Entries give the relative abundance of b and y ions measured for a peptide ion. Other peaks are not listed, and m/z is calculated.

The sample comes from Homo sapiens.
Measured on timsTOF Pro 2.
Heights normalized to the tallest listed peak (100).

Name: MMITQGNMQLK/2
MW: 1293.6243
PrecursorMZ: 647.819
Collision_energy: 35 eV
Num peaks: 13
263.088 56 b(2)
376.172 36 b(3)
477.220 21 b(4)
519.296 20 y(4)
605.279 25 b(5)
633.339 26 y(5)
690.360 64 y(6)
776.343 21 b(7)
818.419 100 y(7)
907.383 13 b(8)
919.467 92 y(8)
1032.551 57 y(9)
1163.591 20 y(10)

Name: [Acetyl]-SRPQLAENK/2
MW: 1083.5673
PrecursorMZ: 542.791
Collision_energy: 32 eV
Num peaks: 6
390.198 17 y(3)
461.235 14 y(4)
574.320 15 y(5)
695.383 100 b(6)
938.469 18 b(8)
955.532 12 y(8)

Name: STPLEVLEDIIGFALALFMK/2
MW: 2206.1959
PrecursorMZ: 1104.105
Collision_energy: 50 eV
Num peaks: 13
399.224 100 b(4)
425.222 26 y(3)
528.266 68 b(5)
538.306 44 y(4)
627.335 58 b(6)
740.419 50 b(7)
793.464 50 y(7)
940.532 29 y(8)
997.554 49 y(9)
1097.573 27 b(10)
1110.638 32 y(10)
1223.722 34 y(11)
1467.792 9 y(13)

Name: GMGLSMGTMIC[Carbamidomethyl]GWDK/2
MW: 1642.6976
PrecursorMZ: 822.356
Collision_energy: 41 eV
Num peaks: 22
246.091 12 b(3)
262.140 16 y(2)
359.175 13 b(4)
446.207 22 b(5)
448.219 9 y(3)
505.241 24 y(4)
577.247 13 b(6)
634.269 26 b(7)
665.271 52 y(5)
735.316 6 b(8)
778.355 40 y(6)
866.357 9 b(9)
909.396 38 y(7)
979.441 11 b(10)
1010.443 16 y(8)
1067.465 100 y(9)
1139.472 8 b(11)
1196.493 8 b(12)
1198.505 34 y(10)
1285.537 47 y(11)
1382.572 9 b(13)
1455.643 7 y(13)

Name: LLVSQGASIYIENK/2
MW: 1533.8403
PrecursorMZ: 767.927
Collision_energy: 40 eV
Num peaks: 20
227.175 98 b(2)
261.156 78 y(2)
326.244 52 b(3)
390.198 89 y(3)
413.276 43 b(4)
503.282 66 y(4)
541.334 36 b(5)
598.356 71 b(6)
666.346 100 y(5)
669.393 66 b(7)
756.425 31 b(8)
779.430 15 y(6)
866.462 64 y(7)
869.509 36 b(9)
937.499 83 y(8)
994.520 69 y(9)
1032.572 54 b(10)
1122.579 22 y(10)
1209.611 58 y(11)
1308.679 39 y(12)

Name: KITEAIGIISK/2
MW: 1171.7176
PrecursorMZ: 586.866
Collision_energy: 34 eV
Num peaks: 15
242.186 58 b(2)
347.229 43 y(3)
472.277 41 b(4)
517.334 100 y(5)
543.314 62 b(5)
630.419 47 y(6)
656.398 36 b(6)
701.456 23 y(7)
713.419 82 b(7)
826.503 47 b(8)
830.498 84 y(8)
931.546 56 y(9)
939.587 49 b(9)
1026.619 34 b(10)
1044.630 31 y(10)

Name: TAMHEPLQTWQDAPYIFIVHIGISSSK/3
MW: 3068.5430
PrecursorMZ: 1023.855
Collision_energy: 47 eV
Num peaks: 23
261.150 19 y(5) 2+
441.191 62 b(4)
521.293 78 y(5)
570.234 58 b(5)
578.314 62 y(6)
594.343 67 y(11) 2+
598.282 60 b(10) 2+
650.885 97 y(12) 2+
691.398 63 y(7)
719.825 91 b(12) 2+
755.343 64 b(13) 2+
780.371 36 b(7)
780.943 93 y(14) 2+
816.461 55 y(15) 2+
828.457 47 y(8)
885.401 85 b(15) 2+
908.429 44 b(8)
927.526 40 y(9)
1187.678 100 y(11)
1195.556 55 b(10)
1250.665 65 y(22) 2+
1383.716 9 y(24) 2+
1560.878 70 y(14)

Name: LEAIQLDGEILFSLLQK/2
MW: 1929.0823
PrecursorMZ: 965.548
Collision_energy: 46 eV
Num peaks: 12
314.171 43 b(3)
427.255 46 b(4)
555.314 51 b(5)
588.372 74 y(5)
668.398 80 b(6)
735.440 100 y(6)
783.425 44 b(7)
848.524 39 y(7)
961.608 32 y(8)
1262.699 43 y(11)
1375.783 38 y(12)
1616.926 18 y(14)

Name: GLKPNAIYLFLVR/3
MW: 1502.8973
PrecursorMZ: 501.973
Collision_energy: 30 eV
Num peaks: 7
387.271 77 y(3)
534.340 70 y(4)
581.341 39 b(6)
647.424 100 y(5)
694.425 98 b(7)
810.487 55 y(6)
857.488 56 b(8)

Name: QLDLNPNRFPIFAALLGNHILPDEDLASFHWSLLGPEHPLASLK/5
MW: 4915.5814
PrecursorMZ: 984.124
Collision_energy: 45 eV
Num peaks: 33
357.177 61 b(3)
418.266 28 y(4)
476.254 69 b(8) 2+
549.788 71 b(9) 2+
581.335 100 y(11) 2+
584.304 62 b(5)
598.315 61 b(10) 2+
628.403 60 y(6)
654.857 61 b(11) 2+
681.393 74 y(13) 2+
728.391 93 b(12) 2+
763.909 73 b(13) 2+
765.462 73 y(7)
799.428 53 b(14) 2+
842.962 70 y(15) 2+
855.970 64 b(15) 2+
916.496 58 y(16) 2+
960.012 66 y(17) 2+
991.557 39 y(9)
998.044 43 b(18) 2+
1048.579 74 y(10)
1066.574 18 b(19) 2+
1098.569 27 b(9)
1109.586 73 y(20) 2+
1161.663 16 y(11)
1174.108 70 y(21) 2+
1179.658 79 b(21) 2+
1274.747 41 y(12)
1280.148 41 y(23) 2+
1336.690 55 y(24) 2+
1361.779 38 y(13)
1393.232 72 y(25) 2+
1547.858 23 y(14)

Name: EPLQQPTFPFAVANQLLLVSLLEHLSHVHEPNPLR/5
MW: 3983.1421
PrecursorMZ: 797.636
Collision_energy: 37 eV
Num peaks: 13
468.245 66 b(4)
481.264 44 y(8) 2+
596.304 29 b(5)
725.394 19 y(6)
794.404 25 b(7)
839.445 62 y(14) 2+
862.453 11 y(7)
941.473 27 b(8)
989.037 100 y(17) 2+
1045.579 54 y(18) 2+
1102.121 68 y(19) 2+
1279.714 29 y(22) 2+
1315.232 28 y(23) 2+